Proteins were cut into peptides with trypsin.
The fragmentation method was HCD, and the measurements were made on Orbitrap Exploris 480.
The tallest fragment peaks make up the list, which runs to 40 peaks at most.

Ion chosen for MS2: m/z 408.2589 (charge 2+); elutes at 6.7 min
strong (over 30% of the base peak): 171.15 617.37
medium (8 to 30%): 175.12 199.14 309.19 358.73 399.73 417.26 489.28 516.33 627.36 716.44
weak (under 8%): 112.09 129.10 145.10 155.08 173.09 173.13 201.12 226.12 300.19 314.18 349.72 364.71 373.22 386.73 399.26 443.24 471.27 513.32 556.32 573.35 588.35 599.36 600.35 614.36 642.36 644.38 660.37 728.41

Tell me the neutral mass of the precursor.
Multiplying (m/z − 1.00728) by 2 gives a neutral mass of 814.503 Da.

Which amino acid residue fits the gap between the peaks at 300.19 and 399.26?
For a gap of 99.07, the match is valine (V), with residue mass 99.07.

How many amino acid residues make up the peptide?
A total of 7 residues.

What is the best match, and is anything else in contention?
VVTVNRK - secure

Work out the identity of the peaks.
112.09	immonium R-NH3
129.10	y1-H2O
171.15	a2
173.13	int VT-CO
199.14	b2
201.12	int VT
300.19	b3
309.19	y5++
349.72	y6-H2O++
358.73	y6++
399.26	b4
417.26	y3
471.27	int TVNR
516.33	y4
599.36	y5-H2O
600.35	y5-NH3
617.37	y5
716.44	y6

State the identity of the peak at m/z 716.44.
That's y6 at m/z 716.44, in other words the last 6 residues (VTVNRK), charge 1+.

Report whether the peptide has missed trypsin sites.
1 (after R6).

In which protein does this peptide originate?
SsrA-binding protein (smpB, A0A1M6C5Y5, Desulfofundulus thermosubterraneus), residues 5 to 11.